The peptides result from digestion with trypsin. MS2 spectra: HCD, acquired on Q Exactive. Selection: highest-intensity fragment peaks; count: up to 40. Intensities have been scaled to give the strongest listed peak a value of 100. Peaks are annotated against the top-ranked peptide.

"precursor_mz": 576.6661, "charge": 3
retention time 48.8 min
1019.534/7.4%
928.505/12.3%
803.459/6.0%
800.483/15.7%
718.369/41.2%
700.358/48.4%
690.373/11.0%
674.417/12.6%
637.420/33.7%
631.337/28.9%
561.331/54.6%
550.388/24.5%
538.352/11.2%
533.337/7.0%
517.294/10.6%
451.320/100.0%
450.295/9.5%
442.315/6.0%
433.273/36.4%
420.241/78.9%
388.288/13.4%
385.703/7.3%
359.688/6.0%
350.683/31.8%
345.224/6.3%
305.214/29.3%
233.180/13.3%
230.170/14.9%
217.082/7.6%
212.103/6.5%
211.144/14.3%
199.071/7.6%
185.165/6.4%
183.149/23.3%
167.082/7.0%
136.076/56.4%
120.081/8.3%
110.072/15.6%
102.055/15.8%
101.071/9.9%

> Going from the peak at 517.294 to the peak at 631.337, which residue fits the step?
The gap equals 114.043 and corresponds to asparagine (N), which has a residue mass of 114.043.

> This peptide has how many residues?
A total of 10 residues.

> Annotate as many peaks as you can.
y1: 451.320
y2: 550.388
y3: 637.420
y4: 800.483
b1: 420.241
b2: 517.294
b3: 631.337
b4: 718.369
b6: 928.505
b4-H2O: 700.358
a4: 690.373
int. PL-CO: 183.149
int. PL: 211.144
int. PN: 212.103
Y immonium: 136.076
cleaved tag: 305.214

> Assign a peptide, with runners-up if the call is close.
(tmtpro)-DPNSPLYSVK(tmtpro) (confidence 0.99)

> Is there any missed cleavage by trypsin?
None present.